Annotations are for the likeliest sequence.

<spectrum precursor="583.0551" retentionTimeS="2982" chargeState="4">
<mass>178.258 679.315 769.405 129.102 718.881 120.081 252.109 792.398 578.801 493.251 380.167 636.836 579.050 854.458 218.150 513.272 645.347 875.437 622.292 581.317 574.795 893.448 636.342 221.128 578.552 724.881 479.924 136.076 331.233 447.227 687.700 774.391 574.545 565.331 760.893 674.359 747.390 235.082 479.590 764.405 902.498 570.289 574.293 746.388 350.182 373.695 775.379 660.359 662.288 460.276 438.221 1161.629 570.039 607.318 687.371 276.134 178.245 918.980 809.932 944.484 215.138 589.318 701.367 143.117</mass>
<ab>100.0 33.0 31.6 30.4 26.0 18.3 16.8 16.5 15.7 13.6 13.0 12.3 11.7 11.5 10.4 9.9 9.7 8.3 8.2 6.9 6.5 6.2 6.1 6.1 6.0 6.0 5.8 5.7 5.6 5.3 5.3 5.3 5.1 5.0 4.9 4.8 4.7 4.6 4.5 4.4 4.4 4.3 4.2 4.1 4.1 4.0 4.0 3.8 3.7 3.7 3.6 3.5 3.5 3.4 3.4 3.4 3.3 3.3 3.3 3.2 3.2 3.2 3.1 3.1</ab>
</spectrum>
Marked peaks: y2 218.150, y3 331.233, y4 460.276, y5 589.318, y6 660.359, y7 774.391, y8 902.498, y10 1161.629, y10^2 581.317, y11^2 645.347, y12^2 718.881, y12^3 479.590, y13^2 769.405, y13^3 513.272, y15^2 854.458, y16^2 918.980, b2 252.109, b3 380.167, b4 493.251, b5 622.292, b6 679.315, b7 792.398, b8 893.448, b8^2 447.227, b19^3 747.390, y11-18^2 636.342, y11-17^2 636.836, y13-17^2 760.893, b2-17 235.082, b6-17 662.288, b7-17 775.379, b8-18 875.437, b8-18^2 438.221, a7 764.405, precursor-18^4 578.552, precursor-17^4 578.801, internal LT 215.138, internal FQ 276.134, immonium F 120.081, y12^3 iso1 479.924, precursor-17^4 iso1 579.050
Candidate peptides:
1. NHQLEGLTFQMKKNAEELKA, firm, 99%
Mods: none | Matched intensity: 63% | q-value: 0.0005 | Taxon: Homo sapiens | Order not fixed by the main ion series: N1-H2, M11-K12

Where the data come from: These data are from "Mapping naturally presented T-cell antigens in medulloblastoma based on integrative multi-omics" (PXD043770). Organism: Homo sapiens. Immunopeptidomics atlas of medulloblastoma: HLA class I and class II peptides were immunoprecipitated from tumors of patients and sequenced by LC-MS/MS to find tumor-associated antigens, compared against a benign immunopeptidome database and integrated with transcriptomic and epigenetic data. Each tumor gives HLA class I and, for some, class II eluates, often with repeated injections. Experimental condition: material: brain tumor tissue; clinical group: medulloblastoma; extract: HLA class II immunoprecipitation (Tü39 and L243). The workflow contained no protease digestion step. Fragment spectra were generated by HCD and measured on Orbitrap Fusion Lumos.